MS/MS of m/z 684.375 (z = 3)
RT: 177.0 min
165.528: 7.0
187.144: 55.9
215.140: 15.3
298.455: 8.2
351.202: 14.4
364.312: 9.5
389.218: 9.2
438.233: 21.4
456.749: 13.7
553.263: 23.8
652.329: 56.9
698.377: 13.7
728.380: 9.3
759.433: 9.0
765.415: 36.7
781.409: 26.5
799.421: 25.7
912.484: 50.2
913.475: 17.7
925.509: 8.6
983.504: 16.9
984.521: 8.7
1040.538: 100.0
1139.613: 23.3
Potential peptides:
1) TIADVVEALVGAFLVDSGFK - 99%
Share of listed intensity explained: 86%
Backbone bonds with an ion: 11 of 19
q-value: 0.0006
Order taken from the database: T1-I2, A3-E7, L9-V10, G18-K20
Annotated peaks:
351.202  y3
438.233  y4
553.263  y5
652.329  y6
765.415  y7
912.484  y8
456.749  y8^2
983.504  y9
1040.538  y10
215.140  b2
728.380  b7
799.421  b8
1139.613  b12
781.409  b8-H2O
187.144  a2
389.218  int(GAFL)

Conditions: The biological material was derived from Arabidopsis thaliana. Protease: trypsin.